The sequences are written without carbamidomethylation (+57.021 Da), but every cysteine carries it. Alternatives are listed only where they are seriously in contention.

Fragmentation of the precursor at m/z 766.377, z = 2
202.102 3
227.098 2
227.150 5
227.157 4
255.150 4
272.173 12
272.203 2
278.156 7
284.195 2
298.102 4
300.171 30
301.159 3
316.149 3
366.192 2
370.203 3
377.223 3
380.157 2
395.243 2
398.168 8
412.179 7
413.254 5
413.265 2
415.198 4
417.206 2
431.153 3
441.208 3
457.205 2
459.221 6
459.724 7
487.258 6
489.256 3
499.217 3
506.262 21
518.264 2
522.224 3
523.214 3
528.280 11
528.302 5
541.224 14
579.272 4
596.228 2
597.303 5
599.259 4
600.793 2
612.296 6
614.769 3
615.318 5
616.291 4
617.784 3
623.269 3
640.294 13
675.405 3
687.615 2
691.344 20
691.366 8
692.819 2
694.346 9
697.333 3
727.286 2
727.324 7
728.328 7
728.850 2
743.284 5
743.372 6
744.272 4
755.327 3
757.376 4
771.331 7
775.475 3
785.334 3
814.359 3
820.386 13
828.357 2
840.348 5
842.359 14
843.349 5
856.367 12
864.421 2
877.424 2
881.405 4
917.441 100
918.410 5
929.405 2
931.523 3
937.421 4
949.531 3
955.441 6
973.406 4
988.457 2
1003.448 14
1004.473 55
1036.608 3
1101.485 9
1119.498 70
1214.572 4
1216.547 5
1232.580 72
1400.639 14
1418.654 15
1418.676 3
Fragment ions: 278.16 -> y2+ +MK | 377.22 -> y3+ +V | 506.26 -> y4+ +E | 691.34 -> y6+ +GQ | 820.39 -> y7+ +E | 917.44 -> y8+ +P | 459.22 -> y8++ | 1004.47 -> y9+ +S | 1119.50 -> y10+ +D | 1232.58 -> y11+ +L | 1418.65 -> y12+ +W | 300.17 -> b2+ +IW | 413.25 -> b3+ +L | 528.28 -> b4+ +D | 615.32 -> b5+ +S | 1101.49 -> y10-H2O+ | 1214.57 -> y11-H2O+ | 1400.64 -> y12-H2O+ | 395.24 -> b3-H2O+ | 597.30 -> b5-H2O+ | 694.35 -> b6-H2O+ | 272.17 -> a2+ | 757.38 -> parent-H2O++ | 316.15 -> internal-LDS | 412.18 -> internal-PEGQ | 415.20 -> internal-WLD | 541.22 -> internal-PEGQE | 640.29 -> internal-PEGQEV | 459.72 -> y8++ isotope
Best candidate: IWLDSPEGQEVMK
Confidence: near certain, 99%
Monoisotopic mass: 1530.7388 Da | Precursor neutral mass: 1530.739 Da

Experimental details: Derived from Schizosaccharomyces pombe 927. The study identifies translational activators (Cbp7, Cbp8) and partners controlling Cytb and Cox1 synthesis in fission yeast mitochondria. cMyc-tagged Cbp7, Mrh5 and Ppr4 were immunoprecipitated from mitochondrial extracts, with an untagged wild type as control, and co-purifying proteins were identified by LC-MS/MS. The sample: material: mitochondria; extract: anti-cMyc immunoprecipitate. The protein sample was treated with trypsin for digestion. For these measurements the instrument was timsTOF Pro.